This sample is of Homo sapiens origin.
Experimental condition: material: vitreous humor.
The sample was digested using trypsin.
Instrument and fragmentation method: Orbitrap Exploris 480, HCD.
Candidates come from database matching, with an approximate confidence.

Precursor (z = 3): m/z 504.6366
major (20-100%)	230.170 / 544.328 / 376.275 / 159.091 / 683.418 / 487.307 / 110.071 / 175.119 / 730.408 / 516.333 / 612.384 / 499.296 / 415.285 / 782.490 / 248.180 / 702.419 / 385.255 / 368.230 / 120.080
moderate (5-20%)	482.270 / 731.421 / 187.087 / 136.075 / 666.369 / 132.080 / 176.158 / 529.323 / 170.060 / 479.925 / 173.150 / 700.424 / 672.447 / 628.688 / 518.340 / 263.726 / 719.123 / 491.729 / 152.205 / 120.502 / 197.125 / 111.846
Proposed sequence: K[+229.1629]GEWVALNPLR
Estimated confidence: 95%
Next best: n/a
Mods: a TMT 6/10/11-plex tag on K1; Molecular formula: C67[13C]4H115N18[15N]O17; Precursor error: +3.8 ppm; Intensity explained: 56%; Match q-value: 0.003; Protein match: Complement factor H (CFH, P08603); Protein positions: 68-78; Order not fixed by the main ion series: K1-G2, P9-L10
Peak assignments: cleaved tag 230.17, b3 544.33, imm W 159.09, y6 683.42, y1 175.12, b4 730.41, a3 516.33, y5 612.38, y4 499.30, b2 415.29, y7 782.49, y3 385.26, y3-NH3 368.23, y4-NH3 482.27